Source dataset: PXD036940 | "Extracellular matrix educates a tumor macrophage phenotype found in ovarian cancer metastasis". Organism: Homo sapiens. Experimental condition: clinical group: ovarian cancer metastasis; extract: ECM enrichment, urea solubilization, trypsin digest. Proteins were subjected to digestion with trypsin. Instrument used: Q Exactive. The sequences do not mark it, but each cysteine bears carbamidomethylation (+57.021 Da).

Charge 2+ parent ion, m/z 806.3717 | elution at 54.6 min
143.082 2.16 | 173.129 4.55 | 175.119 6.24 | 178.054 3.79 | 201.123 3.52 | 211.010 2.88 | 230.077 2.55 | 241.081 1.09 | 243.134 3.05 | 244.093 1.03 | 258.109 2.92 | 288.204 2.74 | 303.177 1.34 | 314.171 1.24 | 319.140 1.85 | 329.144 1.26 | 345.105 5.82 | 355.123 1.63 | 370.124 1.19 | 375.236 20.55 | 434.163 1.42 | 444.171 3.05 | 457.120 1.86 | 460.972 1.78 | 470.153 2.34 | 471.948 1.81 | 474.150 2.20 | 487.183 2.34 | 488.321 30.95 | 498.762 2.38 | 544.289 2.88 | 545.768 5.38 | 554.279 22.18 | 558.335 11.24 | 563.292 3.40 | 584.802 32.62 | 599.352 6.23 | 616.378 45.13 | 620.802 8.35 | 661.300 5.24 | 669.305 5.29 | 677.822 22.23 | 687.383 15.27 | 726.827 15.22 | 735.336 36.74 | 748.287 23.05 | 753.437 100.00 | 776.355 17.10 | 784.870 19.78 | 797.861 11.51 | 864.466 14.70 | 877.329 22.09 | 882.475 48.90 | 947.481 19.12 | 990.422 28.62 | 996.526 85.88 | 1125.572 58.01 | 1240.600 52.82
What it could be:
1. (carb)-VDNDENEHQLSLR	probable
Formula: C64H102N22O27
Theoretical neutral mass: 1610.7285 Da
Error: +0.2 ppm
Share of listed intensity explained: 73%
Cleavages seen: 12 of 12
Taxon: Homo sapiens
Measured neutral mass: 1610.729 Da
Ions assigned:
143.082 2.16 b1 | 173.129 4.55 int. LS-28 | 175.119 6.24 y1 | 178.054 3.79 ? | 201.123 3.52 int. LS | 211.010 2.88 ? | 230.077 2.55 int. DN | 241.081 1.09 ? | 243.134 3.05 ? | 244.093 1.03 int. EN | 258.109 2.92 b2 | 288.204 2.74 y2 | 303.177 1.34 ? | 314.171 1.24 ? | 319.140 1.85 ? | 329.144 1.26 ? | 345.105 5.82 int. DND | 355.123 1.63 b3-17 | 370.124 1.19 ? | 375.236 20.55 y3 | 434.163 1.42 ? | 444.171 3.05 ? | 457.120 1.86 ? | 460.972 1.78 ? | 470.153 2.34 b4-17 | 471.948 1.81 ? | 474.150 2.20 int. DNDE | 487.183 2.34 b4 | 488.321 30.95 y4 | 498.762 2.38 y8(2+) | 544.289 2.88 ? | 545.768 5.38 ? | 554.279 22.18 y9-18(2+) | 558.335 11.24 ? | 563.292 3.40 y9(2+) | 584.802 32.62 ? | 599.352 6.23 y5-17 | 616.378 45.13 y5 | 620.802 8.35 y10(2+) | 661.300 5.24 ? | 669.305 5.29 y11-17(2+) | 677.822 22.23 y11(2+) | 687.383 15.27 ? | 726.827 15.22 y12-17(2+) | 735.336 36.74 y12(2+) | 748.287 23.05 ? | 753.437 100.00 y6 | 776.355 17.10 ? | 784.870 19.78 ? | 797.861 11.51 p-17(2+) | 864.466 14.70 y7-18 | 877.329 22.09 ? | 882.475 48.90 y7 | 947.481 19.12 ? | 990.422 28.62 ? | 996.526 85.88 y8 | 1125.572 58.01 y9 | 1240.600 52.82 y10